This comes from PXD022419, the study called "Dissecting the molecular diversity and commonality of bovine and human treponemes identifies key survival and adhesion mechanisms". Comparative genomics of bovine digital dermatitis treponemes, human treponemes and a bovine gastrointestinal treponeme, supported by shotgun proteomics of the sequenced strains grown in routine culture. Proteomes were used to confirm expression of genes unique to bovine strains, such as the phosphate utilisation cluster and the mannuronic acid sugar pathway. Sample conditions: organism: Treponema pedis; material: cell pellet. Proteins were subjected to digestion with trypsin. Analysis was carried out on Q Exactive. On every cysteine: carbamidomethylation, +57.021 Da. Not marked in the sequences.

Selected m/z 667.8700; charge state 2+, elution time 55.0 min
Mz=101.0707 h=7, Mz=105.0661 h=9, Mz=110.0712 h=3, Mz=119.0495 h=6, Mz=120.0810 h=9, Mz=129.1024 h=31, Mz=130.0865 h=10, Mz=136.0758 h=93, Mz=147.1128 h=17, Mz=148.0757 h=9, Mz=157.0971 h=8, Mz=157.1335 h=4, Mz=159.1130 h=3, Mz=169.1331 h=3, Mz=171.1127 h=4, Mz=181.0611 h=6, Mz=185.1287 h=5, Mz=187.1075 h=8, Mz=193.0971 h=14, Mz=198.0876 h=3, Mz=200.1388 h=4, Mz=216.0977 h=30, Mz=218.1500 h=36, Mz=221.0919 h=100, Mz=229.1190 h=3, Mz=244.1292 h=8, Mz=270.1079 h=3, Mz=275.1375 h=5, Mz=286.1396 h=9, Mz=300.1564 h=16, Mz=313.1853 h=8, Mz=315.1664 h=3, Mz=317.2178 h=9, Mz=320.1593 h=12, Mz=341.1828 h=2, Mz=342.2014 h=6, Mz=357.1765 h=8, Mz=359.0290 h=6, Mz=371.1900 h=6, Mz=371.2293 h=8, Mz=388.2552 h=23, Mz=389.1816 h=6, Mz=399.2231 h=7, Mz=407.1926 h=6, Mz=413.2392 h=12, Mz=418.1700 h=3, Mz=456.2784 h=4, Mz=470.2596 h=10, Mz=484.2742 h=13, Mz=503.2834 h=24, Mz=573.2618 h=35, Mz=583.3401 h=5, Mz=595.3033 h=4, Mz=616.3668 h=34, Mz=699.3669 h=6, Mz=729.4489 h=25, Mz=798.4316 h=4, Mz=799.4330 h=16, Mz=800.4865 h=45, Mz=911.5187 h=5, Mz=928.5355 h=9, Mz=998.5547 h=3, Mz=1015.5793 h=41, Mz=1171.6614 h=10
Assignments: 147.1128 (y_1 +K), 218.1500 (y_2 +A), 317.2178 (y_3 +V), 388.2552 (y_4 +A), 503.2834 (y_5 +D), 616.3668 (y_6 +L), 729.4489 (y_7 +I), 800.4865 (y_8 +A), 1015.5793 (y_10 +SQ), 1171.6614 (y_12 +GV), 221.0919 (b_2 +YG), 320.1593 (b_3 +V), 407.1926 (b_4 +S), 129.1024 (y_1-H2O), 130.0865 (y_1-NH3), 200.1388 (y_2-H2O), 371.2293 (y_4-NH3), 911.5187 (y_9-NH3), 998.5547 (y_10-NH3), 389.1816 (b_4-H2O), 193.0971 (a_2), 157.0971 (internal-GV), 157.1335 (internal-AI-CO), 159.1130 (internal-VS-CO), 171.1127 (internal-AV), 185.1287 (internal-AI), 187.1075 (internal-VS), 198.0876 (internal-SQ-H2O), 216.0977 (internal-SQ), 229.1190 (internal-LD), 244.1292 (internal-GVS), 286.1396 (internal-DAV), 300.1564 (internal-LDA), 313.1853 (internal-QAI), 315.1664 (internal-VSQ), 342.2014 (internal-ILD), 357.1765 (internal-DAVA), 399.2231 (internal-LDAV), 413.2392 (internal-AILD), 101.0707 (immonium Q), 136.0758 (immonium Y)
Interpretation: YGVSQAILDAVAK [high]
Elemental formula: C60H99N15O19; Error: +1.0 ppm; Explained intensity: 80%; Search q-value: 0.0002; Protein: methylaspartate ammonia-lyase (TPE_1176, S6A3L3); Residues: 132-144; Neutral mass: 1333.725 Da; Order not fixed by the main ion series: none